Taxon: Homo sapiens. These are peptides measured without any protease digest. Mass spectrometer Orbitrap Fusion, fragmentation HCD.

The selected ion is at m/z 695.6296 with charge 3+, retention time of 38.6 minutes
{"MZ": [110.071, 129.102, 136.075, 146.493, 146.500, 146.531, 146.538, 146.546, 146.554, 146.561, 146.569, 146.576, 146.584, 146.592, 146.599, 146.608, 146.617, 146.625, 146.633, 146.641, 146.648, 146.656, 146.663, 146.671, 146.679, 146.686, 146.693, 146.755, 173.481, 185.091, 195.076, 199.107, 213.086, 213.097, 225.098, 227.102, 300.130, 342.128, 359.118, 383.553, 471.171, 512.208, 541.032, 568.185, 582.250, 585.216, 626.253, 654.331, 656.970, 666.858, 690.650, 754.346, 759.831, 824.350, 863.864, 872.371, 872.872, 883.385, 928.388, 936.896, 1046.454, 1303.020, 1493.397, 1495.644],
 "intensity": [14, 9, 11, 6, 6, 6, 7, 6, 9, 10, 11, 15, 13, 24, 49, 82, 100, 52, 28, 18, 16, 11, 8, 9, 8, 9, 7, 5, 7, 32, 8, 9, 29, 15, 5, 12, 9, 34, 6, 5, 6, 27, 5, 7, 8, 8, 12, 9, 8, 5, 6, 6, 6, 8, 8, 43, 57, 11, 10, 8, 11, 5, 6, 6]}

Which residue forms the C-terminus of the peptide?
Glycine, written G.

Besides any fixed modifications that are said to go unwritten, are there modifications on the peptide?
No, none to report.

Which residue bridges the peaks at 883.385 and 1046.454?
Delta = 163.069; match: tyrosine (Y) (residue mass 163.063).

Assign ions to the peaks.
872.872 y15++ iso1
872.371 y15++
342.128 b3
185.091 a2
213.086 b2
512.208 y5
213.097 y2
110.071 imm. H
626.253 y6
883.385 y8
136.075 imm. Y
1046.454 y9
928.388 b16-NH3++
300.130 y3
195.076 b2-H2O
863.864 y15-NH3++
936.896 b16++
585.216 internal-PEDEN
471.171 internal-EPED
754.346 y7
359.118 internal-DEN

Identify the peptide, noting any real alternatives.
DPEPEDENLYEKNPDSHG
Probability correct: 99%

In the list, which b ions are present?
b2, b3 and b16.